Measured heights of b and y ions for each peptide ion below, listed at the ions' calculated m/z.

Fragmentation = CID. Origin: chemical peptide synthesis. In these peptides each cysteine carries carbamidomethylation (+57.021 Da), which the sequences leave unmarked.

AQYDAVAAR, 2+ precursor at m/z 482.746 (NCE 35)
peak(175.1190, 2)[y1] peak(200.1030, 29)[b2] peak(244.1530, 1)[y5^2] peak(246.1561, 4)[y2] peak(301.6665, 1)[y6^2]
peak(317.1932, 13)[y3] peak(363.1663, 9)[b3] peak(383.1981, 2)[y7^2] peak(416.2616, 10)[y4] peak(447.2274, 4)[y8^2]
peak(487.2987, 2)[y5] peak(549.2303, 6)[b5] peak(602.3256, 24)[y6] peak(648.2988, 7)[b6] peak(719.3359, 3)[b7]
peak(765.3890, 100)[y7] peak(790.3730, 2)[b8] peak(893.4476, 1)[y8]

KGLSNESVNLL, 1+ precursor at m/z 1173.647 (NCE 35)
peak(359.2289, 1)[y3] peak(386.2398, 1)[b4] peak(458.2973, 1)[y4] peak(500.2827, 3)[b5] peak(545.3293, 1)[y5]
peak(629.3253, 14)[b6] peak(674.3719, 1)[y6] peak(716.3574, 7)[b7] peak(788.4149, 2)[y7] peak(815.4258, 46)[b8]
peak(875.4469, 2)[y8] peak(929.4687, 30)[b9] peak(988.5309, 1)[y9] peak(1042.5527, 100)[b10] peak(1045.5524, 9)[y10]

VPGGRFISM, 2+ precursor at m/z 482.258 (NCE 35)
peak(150.0583, 1)[y1] peak(197.1284, 2)[b2] peak(234.1399, 1)[b5^2] peak(237.0903, 3)[y2] peak(254.1499, 1)[b3]
peak(307.6741, 1)[b6^2] peak(311.1714, 1)[b4] peak(327.1756, 1)[y5^2] peak(350.1744, 1)[y3] peak(364.2161, 1)[b7^2]
peak(384.1971, 1)[y7^2] peak(407.7321, 2)[b8^2] peak(432.7234, 100)[y8^2] peak(467.2725, 1)[b5] peak(497.2428, 1)[y4]
peak(614.3409, 1)[b6] peak(653.3439, 1)[y5] peak(710.3654, 1)[y6] peak(727.4250, 5)[b7] peak(767.3868, 11)[y7]
peak(814.4570, 2)[b8] peak(864.4396, 3)[y8]

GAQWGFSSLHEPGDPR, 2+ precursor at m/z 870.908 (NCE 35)
peak(257.1244, 1)[b3] peak(272.1717, 42)[y2] peak(387.1987, 1)[y3] peak(443.2037, 1)[b4] peak(444.2201, 1)[y4]
peak(500.2252, 1)[b5] peak(504.2489, 1)[y9^2] peak(536.2540, 1)[b10^2] peak(541.2729, 24)[y5] peak(600.7753, 1)[b11^2]
peak(621.2991, 1)[y11^2] peak(647.2936, 1)[b6] peak(649.3016, 1)[b12^2] peak(649.8098, 1)[y12^2] peak(670.3155, 6)[y6]
peak(734.3256, 1)[b7] peak(735.3259, 1)[b14^2] peak(742.8495, 3)[y13^2] peak(806.8788, 3)[y14^2] peak(807.3744, 12)[y7]
peak(821.3577, 2)[b8] peak(842.3973, 4)[y15^2] peak(920.4584, 2)[y8] peak(934.4418, 2)[b9] peak(1007.4905, 3)[y9]
peak(1071.5006, 8)[b10] peak(1094.5225, 6)[y10] peak(1200.5432, 36)[b11] peak(1241.5909, 3)[y11] peak(1297.5961, 1)[b12]
peak(1298.6124, 5)[y12] peak(1354.6174, 1)[b13] peak(1469.6444, 100)[b14] peak(1484.6917, 1)[y13] peak(1566.6971, 1)[b15]
peak(1612.7502, 1)[y14]

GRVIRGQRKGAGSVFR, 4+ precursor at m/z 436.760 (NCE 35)
peak(157.1028, 1)[b3^2] peak(175.1190, 24)[y1] peak(211.1315, 1)[y3^2] peak(214.1299, 4)[b2] peak(274.4925, 3)[y8^3]
peak(283.1583, 2)[y5^2] peak(291.6954, 15)[b5^2] peak(308.5264, 7)[b8^3] peak(313.1983, 3)[b3] peak(320.2061, 1)[b6^2]
peak(322.1874, 25)[y2] peak(347.1876, 1)[y7^2] peak(351.2247, 15)[b9^3] peak(369.2123, 2)[y10^3] peak(370.2319, 6)[b10^3]
peak(384.2354, 9)[b7^2] peak(388.2195, 9)[y11^3] peak(393.9109, 6)[b11^3] peak(411.2350, 15)[y8^2] peak(412.9181, 11)[b12^3]
peak(421.2558, 23)[y3] peak(426.2823, 33)[b4] peak(440.2532, 2)[y12^3] peak(441.9287, 9)[b13^3] peak(462.2859, 7)[b8^2]
peak(474.9515, 50)[b14^3] peak(477.9479, 13)[y13^3] peak(489.2856, 2)[y9^2] peak(508.2878, 16)[y4] peak(510.9707, 71)[y14^3]
peak(523.9744, 100)[b15^3] peak(553.3149, 8)[y10^2] peak(554.8442, 3)[b10^2] peak(563.0044, 7)[y15^3] peak(565.3093, 26)[y5]
peak(581.8256, 38)[y11^2] peak(590.3627, 2)[b11^2] peak(636.3464, 5)[y6] peak(639.4049, 2)[b6] peak(693.3679, 14)[y7]
peak(711.9236, 5)[b14^2] peak(716.4182, 1)[y13^2] peak(785.4579, 1)[b15^2] peak(821.4628, 3)[y8] peak(923.5646, 1)[b8]

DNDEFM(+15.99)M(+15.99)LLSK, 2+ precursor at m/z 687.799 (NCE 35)
peak(230.0771, 11)[b2] peak(234.1448, 47)[y2] peak(304.1778, 1)[y5^2] peak(345.1041, 16)[b3] peak(347.2289, 34)[y3]
peak(451.2297, 5)[y7^2] peak(460.3130, 21)[y4] peak(474.1467, 20)[b4] peak(515.7510, 4)[y8^2] peak(573.2645, 39)[y9^2]
peak(607.3484, 37)[y5] peak(621.2151, 17)[b5] peak(630.2859, 13)[y10^2] peak(754.3838, 67)[y6] peak(768.2505, 9)[b6]
peak(901.4521, 100)[y7] peak(915.2859, 9)[b7] peak(1028.3700, 22)[b8] peak(1030.4948, 41)[y8] peak(1141.4540, 58)[b9]
peak(1145.5217, 43)[y9] peak(1228.4861, 19)[b10]

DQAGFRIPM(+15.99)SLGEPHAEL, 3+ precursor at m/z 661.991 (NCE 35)
peak(235.1239, 1)[y4^2] peak(244.0928, 11)[b2] peak(261.1445, 1)[y2] peak(315.1299, 5)[b3] peak(332.1816, 1)[y3]
peak(338.1641, 1)[b6^2] peak(348.1716, 1)[y6^2] peak(372.1514, 2)[b4] peak(394.7061, 1)[b7^2] peak(433.2243, 1)[y8^2]
peak(443.2325, 1)[b8^2] peak(469.2405, 1)[y4] peak(516.7502, 3)[b9^2] peak(519.2198, 3)[b5] peak(550.2581, 1)[y10^2]
peak(560.2662, 6)[b10^2] peak(566.2933, 11)[y5] peak(598.7844, 29)[y11^2] peak(616.8082, 25)[b11^2] peak(645.3190, 8)[b12^2]
peak(655.3265, 1)[y12^2] peak(675.3209, 3)[b6] peak(695.3359, 3)[y6] peak(709.8403, 9)[b13^2] peak(733.3770, 14)[y13^2]
peak(752.3574, 30)[y7] peak(758.3666, 1)[b14^2] peak(788.4050, 12)[b7] peak(806.9113, 15)[y14^2] peak(826.8961, 5)[b15^2]
peak(835.4219, 61)[y15^2] peak(862.4147, 5)[b16^2] peak(865.4414, 3)[y8] peak(870.9406, 100)[y16^2] peak(885.4577, 1)[b8]
peak(926.9360, 3)[b17^2] peak(934.9698, 1)[y17^2] peak(952.4734, 4)[y9] peak(1032.4932, 1)[b9] peak(1099.5088, 1)[y10]
peak(1119.5251, 1)[b10] peak(1196.5616, 1)[y11] peak(1232.6093, 1)[b11] peak(1289.6307, 1)[b12] peak(1309.6456, 1)[y12]

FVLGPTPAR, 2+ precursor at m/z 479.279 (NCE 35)
peak(175.1190, 1)[y1] peak(247.1441, 50)[b2] peak(271.1583, 11)[y5^2] peak(299.6690, 1)[y6^2] peak(343.2088, 5)[y3]
peak(356.2110, 35)[y7^2] peak(360.2282, 19)[b3] peak(405.7452, 2)[y8^2] peak(417.2496, 23)[b4] peak(444.2565, 1)[y4]
peak(514.3024, 1)[b5] peak(541.3093, 52)[y5] peak(598.3307, 57)[y6] peak(615.3501, 3)[b6] peak(711.4148, 100)[y7]
peak(712.4028, 36)[b7] peak(783.4399, 1)[b8] peak(810.4832, 1)[y8]

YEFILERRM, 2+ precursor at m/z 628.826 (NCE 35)
peak(293.1132, 23)[b2] peak(296.1552, 4)[y4^2] peak(306.1594, 8)[y2] peak(352.6972, 2)[y5^2] peak(409.2393, 2)[y6^2]
peak(440.1816, 19)[b3] peak(462.2606, 46)[y3] peak(476.2504, 10)[b7^2] peak(482.7735, 100)[y7^2] peak(547.2948, 4)[y8^2]
peak(553.2657, 8)[b4] peak(554.3009, 32)[b8^2] peak(591.3032, 2)[y4] peak(666.3497, 4)[b5] peak(704.3872, 2)[y5]
peak(795.3923, 8)[b6] peak(817.4713, 1)[y6] peak(951.4935, 6)[b7] peak(964.5397, 3)[y7] peak(1093.5823, 1)[y8]
peak(1107.5946, 1)[b8]

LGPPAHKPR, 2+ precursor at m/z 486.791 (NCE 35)
peak(171.1128, 1)[b2] peak(175.1190, 2)[y1] peak(268.1656, 1)[b3] peak(269.1664, 1)[y4^2] peak(272.1717, 10)[y2]
peak(287.1608, 1)[b6^2] peak(304.6850, 1)[y5^2] peak(353.2114, 5)[y6^2] peak(365.2183, 1)[b4] peak(399.7347, 1)[b8^2]
peak(400.2667, 6)[y3] peak(401.7378, 100)[y7^2] peak(430.2485, 18)[y8^2] peak(436.2554, 3)[b5] peak(537.3256, 6)[y4]
peak(573.3143, 5)[b6] peak(608.3627, 3)[y5] peak(701.4093, 8)[b7] peak(705.4155, 18)[y6] peak(798.4621, 1)[b8]
peak(802.4683, 2)[y7] peak(859.4897, 1)[y8]

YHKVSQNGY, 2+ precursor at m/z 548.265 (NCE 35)
peak(182.0812, 7)[y1] peak(239.1026, 19)[y2] peak(301.1295, 79)[b2] peak(308.1661, 1)[b5^2] peak(353.1456, 16)[y3]
peak(372.1954, 2)[b6^2] peak(398.2034, 5)[y7^2] peak(429.2169, 18)[b7^2] peak(429.2245, 18)[b3] peak(457.7276, 100)[b8^2]
peak(466.7329, 76)[y8^2] peak(481.2041, 5)[y4] peak(528.2929, 30)[b4] peak(568.2361, 14)[y5] peak(615.3250, 6)[b5]
peak(667.3046, 10)[y6] peak(743.3835, 12)[b6] peak(795.3995, 77)[y7] peak(857.4265, 3)[b7] peak(914.4479, 4)[b8]
peak(932.4584, 4)[y8]

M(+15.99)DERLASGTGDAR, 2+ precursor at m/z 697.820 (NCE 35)
peak(246.1561, 34)[y2] peak(263.0696, 1)[b2] peak(361.1830, 1)[y3] peak(392.1122, 1)[b3] peak(410.1869, 1)[b7^2]
peak(418.2045, 1)[y4] peak(424.2170, 1)[y9^2] peak(489.2215, 2)[b9^2] peak(502.2676, 9)[y10^2] peak(519.2521, 1)[y5]
peak(548.2133, 1)[b4] peak(566.7889, 100)[y11^2] peak(575.2457, 1)[b11^2] peak(576.2736, 1)[y6] peak(610.7642, 1)[b12^2]
peak(624.3024, 1)[y12^2] peak(661.2974, 1)[b5] peak(663.3057, 2)[y7] peak(732.3345, 1)[b6] peak(734.3428, 2)[y8]
peak(819.3665, 1)[b7] peak(847.4268, 3)[y9] peak(876.3880, 1)[b8] peak(977.4357, 1)[b9] peak(1003.5280, 1)[y10]
peak(1034.4572, 1)[b10] peak(1132.5706, 1)[y11] peak(1149.4841, 44)[b11] peak(1220.5212, 2)[b12]

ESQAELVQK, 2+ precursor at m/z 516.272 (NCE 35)
peak(147.1128, 3)[y1] peak(217.0819, 1)[b2] peak(275.1714, 24)[y2] peak(345.1405, 2)[b3] peak(374.2398, 32)[y3]
peak(408.2347, 14)[y7^2] peak(416.1776, 4)[b4] peak(451.7507, 2)[y8^2] peak(487.3239, 100)[y4] peak(545.2202, 4)[b5]
peak(616.3665, 50)[y5] peak(658.3043, 3)[b6] peak(687.4036, 36)[y6] peak(757.3727, 4)[b7] peak(815.4622, 6)[y7]
peak(885.4312, 5)[b8] peak(902.4942, 1)[y8]

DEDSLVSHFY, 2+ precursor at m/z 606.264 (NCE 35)
peak(182.0812, 7)[y1] peak(245.0768, 20)[b2] peak(326.6581, 1)[y5^2] peak(329.1496, 20)[y2] peak(360.1038, 13)[b3]
peak(383.2001, 1)[y6^2] peak(426.7162, 1)[y7^2] peak(442.1932, 3)[b8^2] peak(447.1358, 14)[b4] peak(466.2085, 28)[y3]
peak(515.7274, 8)[b9^2] peak(548.7509, 1)[y9^2] peak(553.2405, 100)[y4] peak(560.2198, 40)[b5] peak(652.3090, 95)[y5]
peak(659.2883, 51)[b6] peak(746.3203, 15)[b7] peak(765.3930, 20)[y6] peak(852.4250, 20)[y7] peak(883.3792, 29)[b8]
peak(967.4520, 44)[y8] peak(1030.4476, 39)[b9]